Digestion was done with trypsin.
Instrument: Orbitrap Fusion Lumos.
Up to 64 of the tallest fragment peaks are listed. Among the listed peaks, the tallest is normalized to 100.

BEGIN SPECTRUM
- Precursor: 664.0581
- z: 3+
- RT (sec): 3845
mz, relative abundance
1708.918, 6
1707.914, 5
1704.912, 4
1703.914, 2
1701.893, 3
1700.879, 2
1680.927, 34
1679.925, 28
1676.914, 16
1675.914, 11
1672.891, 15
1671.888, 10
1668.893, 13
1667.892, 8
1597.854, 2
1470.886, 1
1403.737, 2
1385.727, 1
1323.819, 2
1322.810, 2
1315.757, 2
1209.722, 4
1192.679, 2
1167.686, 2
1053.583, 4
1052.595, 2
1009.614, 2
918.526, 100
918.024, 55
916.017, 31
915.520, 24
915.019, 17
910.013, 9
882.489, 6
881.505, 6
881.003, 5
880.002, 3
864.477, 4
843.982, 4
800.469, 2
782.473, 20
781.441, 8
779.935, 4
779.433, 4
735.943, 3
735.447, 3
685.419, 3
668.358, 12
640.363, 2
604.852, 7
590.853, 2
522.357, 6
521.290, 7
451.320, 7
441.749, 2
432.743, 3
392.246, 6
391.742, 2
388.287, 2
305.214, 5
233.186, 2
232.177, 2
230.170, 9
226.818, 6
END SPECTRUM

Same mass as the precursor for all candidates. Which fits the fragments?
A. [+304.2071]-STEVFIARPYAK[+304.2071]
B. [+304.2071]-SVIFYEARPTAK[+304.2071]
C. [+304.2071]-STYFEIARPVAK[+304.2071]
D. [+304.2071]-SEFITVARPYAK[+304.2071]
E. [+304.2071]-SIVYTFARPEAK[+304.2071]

(D)

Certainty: confident, 99%
Annotation: 451.320: y1, 522.357: y2, 685.419: y3, 782.473: y4, 391.742: y4++, 1009.614: y6, 1209.722: y8, 1322.810: y9, 735.447: y10++, 392.246: b1, 521.290: b2, 668.358: b3, 781.441: b4, 882.489: b5, 1052.595: b7, 604.852: b8++, 864.477: b5-H2O, 640.363: a3, 305.214: whole tag, 735.943: y10++ iso1, 1323.819: y9 iso1